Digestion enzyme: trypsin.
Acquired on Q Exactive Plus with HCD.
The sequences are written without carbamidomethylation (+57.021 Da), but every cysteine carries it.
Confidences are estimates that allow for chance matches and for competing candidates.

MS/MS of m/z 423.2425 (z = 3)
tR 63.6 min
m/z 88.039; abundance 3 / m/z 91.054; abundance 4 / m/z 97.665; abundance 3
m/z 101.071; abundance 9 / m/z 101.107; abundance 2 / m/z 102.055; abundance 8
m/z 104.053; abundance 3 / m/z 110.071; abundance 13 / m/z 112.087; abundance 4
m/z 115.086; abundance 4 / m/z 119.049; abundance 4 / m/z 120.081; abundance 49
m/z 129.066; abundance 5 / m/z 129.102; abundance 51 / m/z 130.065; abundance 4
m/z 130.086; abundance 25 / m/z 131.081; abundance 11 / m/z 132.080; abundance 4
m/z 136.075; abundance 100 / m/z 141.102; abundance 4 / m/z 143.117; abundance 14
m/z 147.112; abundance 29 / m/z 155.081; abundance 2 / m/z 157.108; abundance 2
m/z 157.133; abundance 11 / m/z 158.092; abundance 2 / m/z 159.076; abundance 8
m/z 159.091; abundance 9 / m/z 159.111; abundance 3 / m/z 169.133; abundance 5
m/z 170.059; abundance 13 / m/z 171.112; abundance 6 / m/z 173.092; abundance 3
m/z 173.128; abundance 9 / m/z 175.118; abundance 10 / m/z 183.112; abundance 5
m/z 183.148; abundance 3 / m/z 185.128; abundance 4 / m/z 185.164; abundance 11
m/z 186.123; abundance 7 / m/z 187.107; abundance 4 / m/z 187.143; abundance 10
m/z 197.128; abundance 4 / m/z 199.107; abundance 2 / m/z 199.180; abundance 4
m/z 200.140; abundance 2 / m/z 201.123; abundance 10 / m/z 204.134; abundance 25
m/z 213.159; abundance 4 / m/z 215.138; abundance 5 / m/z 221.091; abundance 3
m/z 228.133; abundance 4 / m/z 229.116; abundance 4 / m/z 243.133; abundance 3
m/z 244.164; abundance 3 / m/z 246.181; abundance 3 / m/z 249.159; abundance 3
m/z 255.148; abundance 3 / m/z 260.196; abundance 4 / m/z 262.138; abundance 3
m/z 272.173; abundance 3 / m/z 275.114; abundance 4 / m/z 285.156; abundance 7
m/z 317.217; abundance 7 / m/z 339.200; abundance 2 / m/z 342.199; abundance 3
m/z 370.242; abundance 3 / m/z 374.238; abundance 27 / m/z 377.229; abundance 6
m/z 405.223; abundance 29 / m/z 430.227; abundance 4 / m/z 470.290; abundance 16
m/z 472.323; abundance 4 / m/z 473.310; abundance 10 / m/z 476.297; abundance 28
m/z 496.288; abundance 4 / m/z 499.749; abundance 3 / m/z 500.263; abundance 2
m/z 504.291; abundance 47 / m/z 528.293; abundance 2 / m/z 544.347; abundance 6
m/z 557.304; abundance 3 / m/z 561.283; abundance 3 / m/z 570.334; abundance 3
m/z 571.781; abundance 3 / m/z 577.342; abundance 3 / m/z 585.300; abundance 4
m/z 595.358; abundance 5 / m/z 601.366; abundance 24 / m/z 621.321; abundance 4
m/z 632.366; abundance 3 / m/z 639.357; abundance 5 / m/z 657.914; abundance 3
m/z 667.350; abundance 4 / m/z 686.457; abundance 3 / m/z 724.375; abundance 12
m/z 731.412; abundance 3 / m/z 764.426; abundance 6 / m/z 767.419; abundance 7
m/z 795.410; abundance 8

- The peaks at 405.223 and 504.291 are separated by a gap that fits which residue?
  Subtraction gives 99.068, which matches the residue mass of valine (V) (99.068).

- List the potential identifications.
  RTFVYGAVGIGK
Probability: 0.99
Also possible: -

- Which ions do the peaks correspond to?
  - y1, 147.112
- y2, 204.134
- y3, 317.217
- y3 2+, 159.111
- y4, 374.238
- y5, 473.310
- y6, 544.347
- y7, 601.366
- y8, 764.426
- b3, 405.223
- b4, 504.291
- b5, 667.350
- b6, 724.375
- b7, 795.410
- y1-H2O, 129.102
- y1-NH3, 130.086
- y2-H2O, 186.123
- y2-NH3, 187.107
- a3, 377.229
- a4, 476.297
- a5, 639.357
- a7, 767.419
- int. GA-CO, 101.071
- int. GA, 129.066
- int. AV-CO, 143.117
- int. AV, 171.112
- int. YG, 221.091
- int. GAV, 228.133
- int. GAVG, 285.156
- imm. K, 101.107
- imm. R-NH3, 112.087
- imm. F, 120.081
- imm. Y, 136.075

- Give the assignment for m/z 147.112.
  The signal at m/z 147.112 is annotated y1: the last residue (K), charge 1+.

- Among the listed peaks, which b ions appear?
  b3, b4, b5, b6 and b7.

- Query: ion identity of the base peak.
  That's imm. Y at m/z 136.075, in other words the immonium ion of tyrosine.

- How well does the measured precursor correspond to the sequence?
  That is an error of -2.2 ppm, since the calculated m/z is 423.2434.